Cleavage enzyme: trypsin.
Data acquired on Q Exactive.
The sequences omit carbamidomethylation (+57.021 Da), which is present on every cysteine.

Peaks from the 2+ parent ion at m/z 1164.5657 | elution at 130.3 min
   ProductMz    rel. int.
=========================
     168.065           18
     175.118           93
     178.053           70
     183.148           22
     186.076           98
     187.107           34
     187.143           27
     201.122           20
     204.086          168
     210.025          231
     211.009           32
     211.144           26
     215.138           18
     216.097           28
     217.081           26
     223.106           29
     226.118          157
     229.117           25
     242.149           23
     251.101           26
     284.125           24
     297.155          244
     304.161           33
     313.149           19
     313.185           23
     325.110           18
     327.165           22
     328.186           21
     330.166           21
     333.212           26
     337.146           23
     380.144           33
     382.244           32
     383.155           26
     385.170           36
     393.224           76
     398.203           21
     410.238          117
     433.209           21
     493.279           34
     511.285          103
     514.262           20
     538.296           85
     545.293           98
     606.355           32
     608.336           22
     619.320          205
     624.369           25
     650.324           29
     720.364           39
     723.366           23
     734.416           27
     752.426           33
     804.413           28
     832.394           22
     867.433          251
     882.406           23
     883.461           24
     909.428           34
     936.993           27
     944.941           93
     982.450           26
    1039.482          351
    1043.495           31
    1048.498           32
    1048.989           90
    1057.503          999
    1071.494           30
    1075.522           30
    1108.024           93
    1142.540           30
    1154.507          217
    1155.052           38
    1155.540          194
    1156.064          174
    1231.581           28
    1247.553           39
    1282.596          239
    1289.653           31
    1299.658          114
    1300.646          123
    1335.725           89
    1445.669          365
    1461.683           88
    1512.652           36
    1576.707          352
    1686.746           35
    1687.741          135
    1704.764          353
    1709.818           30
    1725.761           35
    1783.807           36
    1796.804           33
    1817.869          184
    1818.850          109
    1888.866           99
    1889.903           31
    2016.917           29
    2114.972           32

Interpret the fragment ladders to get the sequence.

The precursor has m/z 1164.5657 and charge 2+, which gives a neutral mass of 2327.117 Da.

y-ion series, C-terminus onward, starting at 19.018 (water plus a proton):
y1 175.118: +156.100 = R
y3 393.224: +218.106 = a gap that fits A + F (order open)
y5 619.320: +226.096 = a gap that fits E + P (order open)
y6 720.364: +101.044 = T
y7 867.433: +147.069 = F
y8 982.450: +115.017 = D
y9 1039.482: +57.032 = G
y10 1154.507: +115.025 = D
y11 1282.596: +128.089 = K
y12 1445.669: +163.073 = Y
y13 1576.707: +131.038 = M
y14 1704.764: +128.057 = Q
y16 1888.866: +184.102 = a gap that fits A + L/I, or P + S (order open)
y17 2016.917: +128.051 = Q
Difference between MH+ and the last y ion: 311.21 = a gap, not read here

b series, read from the N-terminus, starting from a proton (1.007):
b2 215.138: +214.131 = a gap that fits L/I + T (order open)
b? 511.285: +296.147 = a gap, not read here
b? 624.369: +113.084 = L/I
b? 752.426: +128.057 = Q
b? 883.461: +131.035 = M
b? 1289.653: +406.192 = a gap, not read here
b? 1461.683: +172.030 = a gap that fits D + G (order open)
b? 1709.818: +248.135 = a gap that fits F + T (order open)

Joining the ladders at b 215.138 and y 2016.917: 97.08 = P
Joining the ladders at b 511.285 and y 1888.866: 71.02 = A

Together the steps give [214.131 Da]PQALQMYKDGDFT[226.096 Da][218.106 Da]R, with each open stretch written as its mass. Each L may be isoleucine.

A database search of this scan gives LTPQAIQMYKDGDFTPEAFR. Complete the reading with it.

214.131: LT, 214.132 by calculation
226.096: PE, 226.095 by calculation
218.106: AF, 218.106 by calculation
Peptide mass: 2327.126 Da (calculated).

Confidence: 99%
Fragment ions:
mz,ion
175.118,y1
187.143,a2
215.138,b2
226.118,internal-PQ
242.149,internal-IQ
297.155,internal-PQA
313.185,internal-QAI
327.165,internal-TPQ
393.224,y3
398.203,internal-TPQA
410.238,internal-PQAI
493.279,b5-H2O
511.285,b5
538.296,internal-PQAIQ
606.355,b6-H2O
619.320,y5
624.369,b6
720.364,y6
734.416,b7-H2O
752.426,b7
867.433,y7
883.461,b8
909.428,y15++
944.941,y16++
982.450,y8
1039.482,y9
1048.498,y18-H2O++
1048.989,y18-NH3++
1057.503,y18++
1108.024,y19++
1154.507,y10
1156.064,precursor-NH3++
1282.596,y11
1289.653,b11
1445.669,y12
1461.683,b13
1576.707,y13
1686.746,y14-H2O
1687.741,y14-NH3
1704.764,y14
1709.818,b15
1817.869,y15
1888.866,y16
2016.917,y17